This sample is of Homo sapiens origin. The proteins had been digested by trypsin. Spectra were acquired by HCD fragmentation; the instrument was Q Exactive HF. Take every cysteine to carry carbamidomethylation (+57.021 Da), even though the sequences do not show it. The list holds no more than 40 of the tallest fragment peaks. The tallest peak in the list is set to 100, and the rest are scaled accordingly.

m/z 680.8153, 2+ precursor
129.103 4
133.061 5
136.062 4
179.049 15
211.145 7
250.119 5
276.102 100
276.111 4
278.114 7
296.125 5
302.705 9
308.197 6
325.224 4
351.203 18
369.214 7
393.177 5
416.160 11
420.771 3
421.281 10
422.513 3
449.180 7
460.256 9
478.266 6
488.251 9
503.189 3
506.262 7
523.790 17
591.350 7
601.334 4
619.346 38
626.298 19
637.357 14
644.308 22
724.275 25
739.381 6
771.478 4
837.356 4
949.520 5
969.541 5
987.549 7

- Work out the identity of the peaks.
  y1 179.049, y2 276.102, y6 724.275, y7 837.356, b6 637.357, y4-H3PO4 416.160, y6-H3PO4 626.298, y7-H3PO4 739.381, y9-H3PO4 949.520, b3-H2O 296.125, b4-H2O 393.177, b5-H2O 506.262, b6-H2O 619.346, b10-H3PO4 987.549, internal-PL 211.145, internal-PPL 308.197, internal-PPLL 421.281, internal-PLGT(ph) 449.180

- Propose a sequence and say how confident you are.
  - ESPPLLPLGT(ph)PC (confidence 0.99)

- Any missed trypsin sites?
  None were missed.

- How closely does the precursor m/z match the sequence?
  With a calculated m/z of 680.8146, the error comes to +1.1 ppm.

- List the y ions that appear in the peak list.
  y1, y2, y6 and y7.